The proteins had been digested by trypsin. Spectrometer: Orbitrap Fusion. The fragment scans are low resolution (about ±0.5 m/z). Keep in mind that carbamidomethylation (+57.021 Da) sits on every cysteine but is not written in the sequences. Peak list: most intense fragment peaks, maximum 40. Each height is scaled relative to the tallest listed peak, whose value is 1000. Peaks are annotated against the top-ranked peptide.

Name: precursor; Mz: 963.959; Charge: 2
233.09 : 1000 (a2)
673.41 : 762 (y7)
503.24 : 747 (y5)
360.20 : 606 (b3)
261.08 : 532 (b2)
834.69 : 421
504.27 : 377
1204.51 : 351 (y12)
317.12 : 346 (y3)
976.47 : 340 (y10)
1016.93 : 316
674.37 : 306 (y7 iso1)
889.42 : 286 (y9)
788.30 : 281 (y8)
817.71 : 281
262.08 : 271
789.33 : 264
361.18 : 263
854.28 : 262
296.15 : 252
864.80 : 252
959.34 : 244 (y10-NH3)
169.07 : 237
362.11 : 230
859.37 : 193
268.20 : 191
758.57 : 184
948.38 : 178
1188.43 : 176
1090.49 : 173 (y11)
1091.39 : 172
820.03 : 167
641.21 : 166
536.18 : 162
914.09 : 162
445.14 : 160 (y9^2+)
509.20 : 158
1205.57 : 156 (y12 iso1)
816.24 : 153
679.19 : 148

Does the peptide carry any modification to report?
Yes. Modification list: oxidation on M1.

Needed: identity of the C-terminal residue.
Lysine, i.e. K.

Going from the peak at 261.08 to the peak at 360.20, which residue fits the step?
The gap amounts to 99.12; the matching residue is valine (V) at residue mass 99.07.

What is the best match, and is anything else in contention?
1. M(ox)LVDTFNNSTDGIGEGIK | 99%

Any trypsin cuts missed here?
Missed cleavages: none.

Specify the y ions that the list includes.
y3, y5, y7, y8, y9, y10, y11 and y12.

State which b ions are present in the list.
b2 and b3.